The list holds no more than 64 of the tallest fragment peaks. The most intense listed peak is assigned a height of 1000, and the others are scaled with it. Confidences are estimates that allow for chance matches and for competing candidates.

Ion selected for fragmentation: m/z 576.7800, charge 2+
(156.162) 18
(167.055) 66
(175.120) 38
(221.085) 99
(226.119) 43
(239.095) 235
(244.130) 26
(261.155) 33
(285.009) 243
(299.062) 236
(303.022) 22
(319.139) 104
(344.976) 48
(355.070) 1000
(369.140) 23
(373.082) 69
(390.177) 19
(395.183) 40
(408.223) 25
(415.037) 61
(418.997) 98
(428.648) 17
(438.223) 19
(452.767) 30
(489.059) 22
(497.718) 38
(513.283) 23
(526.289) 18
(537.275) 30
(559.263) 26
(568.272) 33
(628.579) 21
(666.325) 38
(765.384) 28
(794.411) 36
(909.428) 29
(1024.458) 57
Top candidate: KDDGSIEFNK
Confidence: 0.90
Other candidates: -
Modified residues: none; Calculated monoisotopic mass: 1151.5459 Da; Precursor mass error: -0.4 ppm; Explained intensity: 10%; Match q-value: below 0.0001; From protein: Large ribosomal subunit protein bL21 (rplU, O67560); Position in protein: 42-51; Order taken from the database: G4-I6, N9-K10
Interpreted peaks:
- 1024.458: y_9
- 226.119: b_2-18
- 794.411: y_7
- 568.272: prec-17^2
- 261.155: y_2
- 537.275: y_4
- 909.428: y_8
- 244.130: b_2
- 408.223: y_3

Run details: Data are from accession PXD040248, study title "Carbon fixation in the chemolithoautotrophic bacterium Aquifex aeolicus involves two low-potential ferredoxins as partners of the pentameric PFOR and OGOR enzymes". Sample from Aquifex aeolicus. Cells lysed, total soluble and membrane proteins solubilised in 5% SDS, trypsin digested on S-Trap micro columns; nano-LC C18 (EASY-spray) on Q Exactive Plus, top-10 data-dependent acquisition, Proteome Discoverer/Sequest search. Recorded for this sample: strain: VF5; material: cells; medium: SME mineral medium with thiosulfate under H2/CO2; time: late exponential phase; extract: total protein extract (5% SDS), S-Trap digestion. Digestion protease: trypsin. Method used for fragmentation: HCD.